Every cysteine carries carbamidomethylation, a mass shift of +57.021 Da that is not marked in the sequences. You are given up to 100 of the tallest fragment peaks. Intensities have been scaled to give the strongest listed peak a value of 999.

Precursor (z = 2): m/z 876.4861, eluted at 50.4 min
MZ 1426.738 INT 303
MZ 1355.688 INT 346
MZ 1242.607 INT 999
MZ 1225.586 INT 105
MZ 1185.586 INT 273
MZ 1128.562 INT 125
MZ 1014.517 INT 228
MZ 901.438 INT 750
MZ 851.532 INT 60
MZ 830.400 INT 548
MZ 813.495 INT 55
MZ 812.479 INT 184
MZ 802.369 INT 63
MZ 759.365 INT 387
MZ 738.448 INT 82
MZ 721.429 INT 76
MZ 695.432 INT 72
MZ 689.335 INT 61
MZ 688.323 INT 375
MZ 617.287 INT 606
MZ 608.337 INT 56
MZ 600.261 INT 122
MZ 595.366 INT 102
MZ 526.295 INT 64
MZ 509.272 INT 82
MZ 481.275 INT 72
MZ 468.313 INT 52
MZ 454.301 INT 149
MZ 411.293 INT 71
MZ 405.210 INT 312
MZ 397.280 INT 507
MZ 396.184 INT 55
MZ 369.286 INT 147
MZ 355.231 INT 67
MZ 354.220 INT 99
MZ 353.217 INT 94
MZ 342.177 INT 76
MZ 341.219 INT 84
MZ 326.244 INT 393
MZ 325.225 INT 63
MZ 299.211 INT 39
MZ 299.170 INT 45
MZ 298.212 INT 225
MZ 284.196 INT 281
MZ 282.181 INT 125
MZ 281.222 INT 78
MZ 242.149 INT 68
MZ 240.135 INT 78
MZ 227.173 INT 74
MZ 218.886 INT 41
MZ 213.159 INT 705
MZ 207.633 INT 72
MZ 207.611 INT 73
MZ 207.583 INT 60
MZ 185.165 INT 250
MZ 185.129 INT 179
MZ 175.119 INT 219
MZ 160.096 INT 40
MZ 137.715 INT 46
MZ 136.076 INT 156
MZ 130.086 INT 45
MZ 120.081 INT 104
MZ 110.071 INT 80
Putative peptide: VLIALGGNLAAAAPDTER
Confidence: moderate
Competing matches: VLLALGGNLAAAAPDTER (very low)
Mass alone cannot separate the I and L versions.
Annotated peaks for the leading candidate: 175.119 = y1, 405.210 = y3, 617.287 = y5, 688.323 = y6, 759.365 = y7, 830.400 = y8, 901.438 = y9, 1014.517 = y10, 1128.562 = y11, 1185.586 = y12, 1242.607 = y13, 1355.688 = y14, 1426.738 = y15, 213.159 = b2, 326.244 = b3, 397.280 = b4, 738.448 = b8, 851.532 = b9, 600.261 = y5-NH3, 1225.586 = y13-NH3, 721.429 = b8-NH3, 185.165 = a2, 369.286 = a4, 185.129 = internal IA, 227.173 = internal LI, 240.135 = internal AAP, 242.149 = internal ALG, 298.212 = internal LIA, 299.170 = internal NLA, 342.177 = internal LGGN, 355.231 = internal IALG, 411.293 = internal LIAL

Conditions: Digest: trypsin. The mass spectrometer used was Q Exactive, with HCD as the fragmentation method.